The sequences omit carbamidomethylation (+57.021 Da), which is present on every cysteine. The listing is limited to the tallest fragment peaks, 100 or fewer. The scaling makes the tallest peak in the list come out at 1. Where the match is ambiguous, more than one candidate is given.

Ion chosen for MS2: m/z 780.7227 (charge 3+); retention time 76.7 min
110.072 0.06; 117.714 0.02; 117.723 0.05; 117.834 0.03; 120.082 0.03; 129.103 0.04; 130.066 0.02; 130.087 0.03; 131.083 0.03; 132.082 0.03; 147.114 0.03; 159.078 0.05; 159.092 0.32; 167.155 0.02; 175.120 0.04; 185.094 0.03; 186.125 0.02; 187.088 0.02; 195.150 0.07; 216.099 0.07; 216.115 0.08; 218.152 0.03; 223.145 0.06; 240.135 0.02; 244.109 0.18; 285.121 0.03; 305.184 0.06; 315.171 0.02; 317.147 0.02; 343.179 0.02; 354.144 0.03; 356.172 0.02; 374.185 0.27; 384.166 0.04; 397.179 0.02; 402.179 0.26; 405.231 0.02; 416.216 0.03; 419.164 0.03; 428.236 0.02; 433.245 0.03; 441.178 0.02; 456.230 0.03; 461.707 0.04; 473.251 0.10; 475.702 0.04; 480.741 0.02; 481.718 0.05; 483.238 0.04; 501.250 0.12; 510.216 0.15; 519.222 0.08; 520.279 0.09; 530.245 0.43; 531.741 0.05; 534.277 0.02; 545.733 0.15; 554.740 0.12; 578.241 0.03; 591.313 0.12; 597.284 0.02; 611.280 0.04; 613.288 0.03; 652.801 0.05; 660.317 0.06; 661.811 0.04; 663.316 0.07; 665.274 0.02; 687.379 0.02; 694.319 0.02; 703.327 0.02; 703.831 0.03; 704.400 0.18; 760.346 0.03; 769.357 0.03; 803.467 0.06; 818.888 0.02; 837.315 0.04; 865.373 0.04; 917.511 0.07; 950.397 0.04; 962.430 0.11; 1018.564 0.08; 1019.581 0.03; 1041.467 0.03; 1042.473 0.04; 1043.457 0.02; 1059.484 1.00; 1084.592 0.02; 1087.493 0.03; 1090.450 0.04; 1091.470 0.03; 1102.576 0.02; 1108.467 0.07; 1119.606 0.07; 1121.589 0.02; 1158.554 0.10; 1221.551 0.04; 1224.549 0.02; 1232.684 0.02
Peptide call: SEHSHSN[+0.9840]GISALTTNVLASQSAK (confidence 0.95)
Modified residues: deamidation on N7; Formula: C96H158N30O38; Share of listed intensity explained: 33%; Cleavages seen: 19 of 22; Protein match: Cytochrome b-c1 complex reductase subunit, mitochondrial (COR1, A0A1D8PP59); Protein positions: 55-77; Measured neutral mass: 2339.146 Da; Stretches of unproven order: S1-H3, N7-G8
Fragment matches:
y1	147.114
y2	218.152
y3	305.184
y4	433.245
y5	520.279
y6	591.313
y7	704.400
y8	803.467
y9	917.511
y10	1018.564
y11	1119.606
y12	1232.684
b3	354.144
b4	441.178
b5	578.241
b6	665.274
b8	837.315
b8++	419.164
b9	950.397
b9++	475.702
b10++	519.222
b11	1108.467
b11++	554.740
b12	1221.551
b12++	611.280
b13++	661.811
b15++	769.357
b16++	818.888
y1-H2O	129.103
y1-NH3	130.087
y4-NH3	416.216
y7-NH3	687.379
y11-NH3	1102.576
b10-H2O++	510.216
b11-H2O	1090.450
b11-H2O++	545.733
b13-H2O++	652.801
b14-H2O++	703.327
b14-NH3++	703.831
b15-H2O++	760.346
TNV internal	315.171
TTN internal	317.147
imm(H)	110.072

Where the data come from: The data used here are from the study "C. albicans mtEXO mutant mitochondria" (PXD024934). Sample from Candida albicans. Enzyme: trypsin. For these measurements the instrument was LTQ Orbitrap Elite and fragmentation was done by HCD.